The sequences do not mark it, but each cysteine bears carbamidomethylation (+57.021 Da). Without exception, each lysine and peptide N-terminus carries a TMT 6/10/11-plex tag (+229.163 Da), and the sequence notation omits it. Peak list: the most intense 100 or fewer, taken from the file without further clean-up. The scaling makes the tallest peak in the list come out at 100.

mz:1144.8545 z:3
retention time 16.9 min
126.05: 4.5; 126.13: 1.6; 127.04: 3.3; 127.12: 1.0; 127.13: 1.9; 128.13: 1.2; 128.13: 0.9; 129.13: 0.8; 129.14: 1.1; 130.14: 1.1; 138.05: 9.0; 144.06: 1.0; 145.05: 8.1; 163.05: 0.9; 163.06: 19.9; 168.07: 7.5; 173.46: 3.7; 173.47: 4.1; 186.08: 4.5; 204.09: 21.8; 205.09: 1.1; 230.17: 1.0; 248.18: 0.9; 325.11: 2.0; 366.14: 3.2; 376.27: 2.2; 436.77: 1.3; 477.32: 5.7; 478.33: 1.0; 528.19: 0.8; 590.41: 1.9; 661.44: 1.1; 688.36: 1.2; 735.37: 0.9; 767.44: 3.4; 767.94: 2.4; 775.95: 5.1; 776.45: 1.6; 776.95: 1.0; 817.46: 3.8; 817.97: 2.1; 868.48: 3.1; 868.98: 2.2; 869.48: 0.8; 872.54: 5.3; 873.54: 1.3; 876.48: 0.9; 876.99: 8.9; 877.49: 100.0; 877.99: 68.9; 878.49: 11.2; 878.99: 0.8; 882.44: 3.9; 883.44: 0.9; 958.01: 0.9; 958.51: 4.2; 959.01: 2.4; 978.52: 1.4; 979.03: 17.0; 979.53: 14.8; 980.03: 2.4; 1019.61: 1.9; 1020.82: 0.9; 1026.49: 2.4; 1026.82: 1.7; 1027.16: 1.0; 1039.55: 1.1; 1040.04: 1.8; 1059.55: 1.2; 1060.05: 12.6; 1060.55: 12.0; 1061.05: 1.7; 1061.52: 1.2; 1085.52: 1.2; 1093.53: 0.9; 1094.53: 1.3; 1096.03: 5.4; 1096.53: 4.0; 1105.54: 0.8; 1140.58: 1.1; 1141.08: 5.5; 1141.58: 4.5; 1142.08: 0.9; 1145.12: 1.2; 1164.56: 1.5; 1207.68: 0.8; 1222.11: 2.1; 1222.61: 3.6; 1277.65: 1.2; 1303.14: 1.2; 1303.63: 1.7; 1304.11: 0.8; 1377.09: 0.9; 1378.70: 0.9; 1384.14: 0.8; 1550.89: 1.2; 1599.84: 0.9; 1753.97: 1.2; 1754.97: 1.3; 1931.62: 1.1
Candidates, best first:
#1 NSTFPNAITK with an N-glycan of about 1882 Da, composition not settled 0.90
Measured neutral mass: 3431.542 Da
Fragment annotation:
ion	m/z
tag reporter	126.13
tag reporter	127.12
tag reporter	127.13
tag reporter	128.13
tag reporter	128.13
tag reporter	129.13
tag reporter	129.14
tag reporter	130.14
oxonium HexNAc fragment	138.05
oxonium HexNAc-2H2O	168.07
oxonium HexNAc-H2O	186.08
oxonium HexNAc	204.09
oxonium HexNAc M+1	205.09
tag ion	230.17
oxonium HexHexNAc	366.14
y1	376.27
y6 2+	436.77
y2	477.32
y2 M+1	478.33
y3	590.41
y4	661.44
Y0 2+	775.95
Y0 2+ M+1	776.45
Y0 2+ M+2	776.95
y6	872.54
y6 M+1	873.54
Y1 2+	877.49
Y1 2+ M+1	877.99
Y1 2+ M+2	878.49
Y1 2+ M+3	878.99
Y2 2+	979.03
Y2 2+ M+1	979.53
Y2 2+ M+2	980.03
y7	1019.61
Y3 2+	1060.05
Y3 2+ M+1	1060.55
Y3 2+ M+2	1061.05
Y4 2+	1141.08
Y4 2+ M+1	1141.58
Y4 2+ M+2	1142.08
Y5 2+	1222.11
Y5 2+ M+1	1222.61
Y0	1550.89
Y1	1753.97
Y1 M+1	1754.97

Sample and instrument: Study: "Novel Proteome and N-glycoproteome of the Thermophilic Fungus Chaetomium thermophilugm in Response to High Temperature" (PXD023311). The sample was obtained from Thermochaetoides thermophila. Sample details: strain: CGMCC 3.17990; material: mycelium; medium: CCM medium; time: 3 days growth; temperature: 30, 50 and 55 °C mixed in one TMT set; fraction: 14. The protein sample was treated with trypsin for digestion. Instrument: Q Exactive Plus (fragmentation by HCD).